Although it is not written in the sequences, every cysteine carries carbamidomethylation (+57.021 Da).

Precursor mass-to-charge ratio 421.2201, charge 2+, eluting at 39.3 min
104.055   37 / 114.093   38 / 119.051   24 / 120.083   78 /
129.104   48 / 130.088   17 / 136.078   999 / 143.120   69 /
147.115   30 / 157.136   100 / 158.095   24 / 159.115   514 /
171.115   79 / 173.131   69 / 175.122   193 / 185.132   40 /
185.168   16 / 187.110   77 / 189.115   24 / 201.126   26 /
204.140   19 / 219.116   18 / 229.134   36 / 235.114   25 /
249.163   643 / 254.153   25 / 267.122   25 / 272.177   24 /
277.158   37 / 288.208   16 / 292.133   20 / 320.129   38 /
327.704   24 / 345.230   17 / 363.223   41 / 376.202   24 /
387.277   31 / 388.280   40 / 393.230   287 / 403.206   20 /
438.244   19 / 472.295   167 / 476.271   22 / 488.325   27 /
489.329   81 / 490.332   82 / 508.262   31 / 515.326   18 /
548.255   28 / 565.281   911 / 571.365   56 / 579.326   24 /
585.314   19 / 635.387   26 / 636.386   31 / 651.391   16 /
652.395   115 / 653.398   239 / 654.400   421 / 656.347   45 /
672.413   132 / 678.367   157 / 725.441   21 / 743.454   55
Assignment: YIGDFAR
Estimated probability: 0.90
Runners-up: none close
Chemical formula: C39H56N10O11
Theoretical neutral mass: 840.4130 Da
Error: +15.0 ppm
Bonds covered: 5 of 6
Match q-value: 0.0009
Source protein: Ribulose-phosphate 3-epimerase (rpe, A0A1D2LDR8)
Observed mass: 840.426 Da
Order taken from the database: F5-A6
Identified fragments:
m/z 120.083: imm(F)
m/z 136.078: imm(Y)
m/z 158.095: y1-NH3
m/z 175.122: y1
m/z 219.116: int FA
m/z 229.134: y2-NH3
m/z 249.163: a2
m/z 277.158: b2
m/z 320.129: int GDF
m/z 376.202: y3-NH3
m/z 393.230: y3
m/z 508.262: y4
m/z 548.255: y5-NH3
m/z 565.281: y5
m/z 678.367: y6
Likely also present: VATVSLPR [z=2] - b2 171.115, y2 272.177, y4 472.295, y5 571.365, y6 672.413, y7 743.454

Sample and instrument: Experimental condition: material: bacterial cells; medium: meat simulation medium; time: exponential growth phase. Enzyme: trypsin. Mass spectrometer Q Exactive HF-X, fragmentation HCD.